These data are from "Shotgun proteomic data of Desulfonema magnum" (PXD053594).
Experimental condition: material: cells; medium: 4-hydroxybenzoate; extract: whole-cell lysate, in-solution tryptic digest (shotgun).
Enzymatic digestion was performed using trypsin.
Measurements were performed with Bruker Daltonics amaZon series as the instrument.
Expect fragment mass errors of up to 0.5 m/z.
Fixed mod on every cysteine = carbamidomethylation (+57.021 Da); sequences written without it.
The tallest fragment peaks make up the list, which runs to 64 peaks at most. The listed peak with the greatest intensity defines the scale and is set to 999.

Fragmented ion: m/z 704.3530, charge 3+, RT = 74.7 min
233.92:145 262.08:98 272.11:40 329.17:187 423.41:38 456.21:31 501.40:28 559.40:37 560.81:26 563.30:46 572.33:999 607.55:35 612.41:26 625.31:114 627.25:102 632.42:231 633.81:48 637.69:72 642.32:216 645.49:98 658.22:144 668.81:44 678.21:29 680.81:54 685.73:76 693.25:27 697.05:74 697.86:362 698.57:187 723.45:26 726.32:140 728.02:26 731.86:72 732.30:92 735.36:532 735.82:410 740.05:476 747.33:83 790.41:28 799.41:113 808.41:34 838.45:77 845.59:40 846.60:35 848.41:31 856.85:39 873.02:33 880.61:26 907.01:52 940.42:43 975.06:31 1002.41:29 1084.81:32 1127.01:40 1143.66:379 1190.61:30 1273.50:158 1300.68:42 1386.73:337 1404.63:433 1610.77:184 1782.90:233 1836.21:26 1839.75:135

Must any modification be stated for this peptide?
No, none to report.

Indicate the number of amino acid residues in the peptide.
21 residues.

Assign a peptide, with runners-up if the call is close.
1) LTNNAGAPVADNQNVMTAGPR, 0.99

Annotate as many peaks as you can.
{"y14^2": 735.36, "b15^2": 740.05, "y18 or b18": 1782.90, "y6": 632.42, "b7": 642.32, "parent-18^3": 698.57, "y3 or b3": 329.17, "b16": 1610.77, "y12": 1273.50, "y14-18^2": 726.32, "b19": 1839.75, "y16^2": 799.41, "b9": 838.45, "b13^2": 633.81, "y2": 272.11, "y8^2": 423.41, "y16-18^2": 790.41, "y5": 501.40, "b12-18^2": 560.81}

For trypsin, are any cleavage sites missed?
Zero.

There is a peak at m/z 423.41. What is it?
It is y8^2 at m/z 423.41: the last 8 residues (NVMTAGPR), charge 2+.

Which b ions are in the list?
b7, b9, b13, b15, b16 and b19.